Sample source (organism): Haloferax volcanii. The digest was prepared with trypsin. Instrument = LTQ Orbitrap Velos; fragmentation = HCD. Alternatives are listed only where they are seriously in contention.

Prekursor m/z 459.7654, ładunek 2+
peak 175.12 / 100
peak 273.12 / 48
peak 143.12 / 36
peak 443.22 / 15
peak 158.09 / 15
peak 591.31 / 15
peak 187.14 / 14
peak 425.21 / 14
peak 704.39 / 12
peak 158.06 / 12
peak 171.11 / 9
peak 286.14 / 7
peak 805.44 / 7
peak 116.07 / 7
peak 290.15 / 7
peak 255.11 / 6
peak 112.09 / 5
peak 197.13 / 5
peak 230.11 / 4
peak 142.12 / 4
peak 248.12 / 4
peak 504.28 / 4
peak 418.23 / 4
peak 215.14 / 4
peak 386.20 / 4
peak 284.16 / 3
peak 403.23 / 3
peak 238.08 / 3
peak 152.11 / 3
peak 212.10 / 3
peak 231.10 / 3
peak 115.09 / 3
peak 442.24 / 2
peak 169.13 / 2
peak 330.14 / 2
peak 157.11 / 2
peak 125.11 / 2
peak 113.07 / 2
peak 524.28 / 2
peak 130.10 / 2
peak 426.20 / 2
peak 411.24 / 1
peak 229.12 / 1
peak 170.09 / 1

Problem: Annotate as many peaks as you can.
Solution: 175.12 y1 | 273.12 y2-NH3 | 158.09 y1-NH3 | 591.31 y5 | 187.14 a2 | 704.39 y6 | 805.44 y7 | 290.15 y2 | 112.09 R-NH3 immonium | 197.13 b2-H2O | 504.28 y4 | 215.14 b2 | 386.20 y3-NH3 | 403.23 y3 | 157.11 y1-H2O | 229.12 ID internal

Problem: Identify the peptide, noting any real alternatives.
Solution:
- LTLSTIDR 99%